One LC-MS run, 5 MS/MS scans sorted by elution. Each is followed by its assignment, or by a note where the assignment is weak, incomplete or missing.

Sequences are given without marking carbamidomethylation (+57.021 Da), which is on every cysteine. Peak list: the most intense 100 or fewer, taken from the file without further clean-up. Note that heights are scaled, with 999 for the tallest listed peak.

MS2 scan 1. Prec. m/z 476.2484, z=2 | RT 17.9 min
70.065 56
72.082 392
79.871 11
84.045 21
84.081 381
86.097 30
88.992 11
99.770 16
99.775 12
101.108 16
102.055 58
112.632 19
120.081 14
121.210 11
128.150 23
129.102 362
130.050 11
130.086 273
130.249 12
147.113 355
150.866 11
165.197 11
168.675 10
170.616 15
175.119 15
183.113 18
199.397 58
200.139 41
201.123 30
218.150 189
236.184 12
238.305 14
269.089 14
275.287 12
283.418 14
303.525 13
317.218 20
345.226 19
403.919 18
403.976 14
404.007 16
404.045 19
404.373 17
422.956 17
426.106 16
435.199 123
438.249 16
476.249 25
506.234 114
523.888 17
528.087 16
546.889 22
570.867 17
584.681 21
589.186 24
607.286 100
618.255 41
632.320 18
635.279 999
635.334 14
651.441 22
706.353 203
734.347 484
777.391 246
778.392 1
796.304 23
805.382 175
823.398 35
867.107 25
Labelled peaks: 147.113: y1 +K | 218.150: y2 +A | 317.218: y3 +V | 632.320: y6 +DAE | 435.199: b3 +RYD | 506.234: b4 +A | 635.279: b5 +E | 734.347: b6 +V | 805.382: b7 +A | 129.102: y1-H2O | 130.086: y1-NH3 | 200.139: y2-H2O | 201.123: y2-NH3 | 618.255: b5-NH3 | 607.286: a5 | 706.353: a6 | 777.391: a7 | 476.249: precursor^2 | 72.082: immonium V | 84.045: immonium E-H2O | 84.081: immonium K-NH3 | 101.108: immonium K | 102.055: immonium E | 778.392: a7 13C
Sequences that fit:
1) RYDAEVAK (almost certain)

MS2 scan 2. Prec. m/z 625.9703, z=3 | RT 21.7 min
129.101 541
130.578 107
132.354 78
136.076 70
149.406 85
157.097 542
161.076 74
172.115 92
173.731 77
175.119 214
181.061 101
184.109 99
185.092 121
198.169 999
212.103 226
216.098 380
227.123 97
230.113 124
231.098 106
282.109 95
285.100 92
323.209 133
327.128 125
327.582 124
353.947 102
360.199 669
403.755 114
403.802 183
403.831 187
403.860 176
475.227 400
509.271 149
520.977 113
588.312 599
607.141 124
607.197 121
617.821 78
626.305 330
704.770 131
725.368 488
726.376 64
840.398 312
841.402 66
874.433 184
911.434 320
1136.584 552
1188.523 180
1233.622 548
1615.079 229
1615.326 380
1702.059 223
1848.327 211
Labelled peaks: 175.119: y1 +R | 360.199: y3 +AN | 475.227: y4 +D | 588.312: y5 +L | 725.368: y6 +H | 840.398: y7 +D | 911.434: y8 +A | 1136.584: y10 +PK | 185.092: b2 +SP | 282.109: b3-NH3 | 157.097: a2 | 184.109: internal PN-CO | 212.103: internal PN | 216.098: internal NT | 231.098: internal TE | 323.209: internal PPK | 509.271: internal PPKAD | 726.376: y6 13C | 841.402: y7 13C
Sequences that fit:
1) SPNTENPPKADHLDANR (almost certain)

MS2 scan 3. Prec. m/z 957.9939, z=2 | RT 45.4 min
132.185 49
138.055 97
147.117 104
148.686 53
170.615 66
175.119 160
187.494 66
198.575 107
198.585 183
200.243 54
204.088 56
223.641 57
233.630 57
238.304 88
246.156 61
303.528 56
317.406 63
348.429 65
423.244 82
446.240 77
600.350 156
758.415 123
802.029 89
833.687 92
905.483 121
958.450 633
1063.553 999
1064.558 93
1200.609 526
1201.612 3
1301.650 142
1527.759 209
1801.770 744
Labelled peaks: 175.119: y1 +R | 600.350: y5 | 758.415: y7 +GT | 905.483: y8 +F | 1063.553: y10 +GT | 1200.609: y11 +H | 1301.650: y12 +T | 446.240: b4 | 1064.558: y10 13C | 1201.612: y11 13C
Sequences that fit:
1) FLQGPATHGTFGTPQSLR (highly likely)

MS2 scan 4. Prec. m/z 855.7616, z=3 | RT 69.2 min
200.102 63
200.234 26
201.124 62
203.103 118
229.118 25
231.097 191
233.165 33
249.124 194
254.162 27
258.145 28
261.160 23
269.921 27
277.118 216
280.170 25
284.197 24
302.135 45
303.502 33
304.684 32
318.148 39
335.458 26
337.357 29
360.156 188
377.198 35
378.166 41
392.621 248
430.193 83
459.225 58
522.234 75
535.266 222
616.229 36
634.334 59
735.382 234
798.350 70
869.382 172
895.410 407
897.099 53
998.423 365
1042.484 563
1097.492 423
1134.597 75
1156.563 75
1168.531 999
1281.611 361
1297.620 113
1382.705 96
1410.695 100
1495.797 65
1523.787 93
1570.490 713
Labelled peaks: 377.198: y3 +MAR | 535.266: y5 +GT | 634.334: y6 +V | 735.382: y7 +T | 895.410: y8 +C | 1042.484: y9 +F | 277.118: b2 +FE | 378.166: b3 +T | 1297.620: b11 | 1410.695: b12 +I | 1523.787: b13 +L | 360.156: b3-H2O | 459.225: b4-H2O | 249.124: a2 | 1382.705: a12 | 1495.797: a13 | 258.145: internal GSI
Sequences that fit:
1) FETVYPRPYGSILFCTVGTMAR (highly likely)
Looks chimeric with: TEAQIAVEAFEEMSR [z=2] - 231.097: b2 | 302.135: b3 | 430.193: b4 | 522.234: y4 | 798.350: y6 | 869.382: y7 | 998.423: y8 | 1097.492: y9 | 1168.531: y10 | 1281.611: y11

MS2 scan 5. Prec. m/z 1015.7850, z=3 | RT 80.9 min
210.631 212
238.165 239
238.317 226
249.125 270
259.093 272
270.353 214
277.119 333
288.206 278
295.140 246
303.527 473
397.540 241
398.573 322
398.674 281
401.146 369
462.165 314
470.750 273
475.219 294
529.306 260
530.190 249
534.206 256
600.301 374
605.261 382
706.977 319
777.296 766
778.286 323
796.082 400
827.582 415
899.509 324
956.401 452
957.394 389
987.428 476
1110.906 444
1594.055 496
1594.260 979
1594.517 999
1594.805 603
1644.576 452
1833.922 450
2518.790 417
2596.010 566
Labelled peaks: 956.401: y8 | 534.206: b4 | 777.296: b6 +EN | 987.428: b8 +PI
Sequences that fit:
1) WEM(ox)AENPIFESPTTNVLNPTFEENGY (about even)

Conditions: The sample derives from Schistosoma mansoni. Sample conditions: material: esophageal fragment; time: adult, 45 days after mouse infection. The proteins were cleaved with trypsin.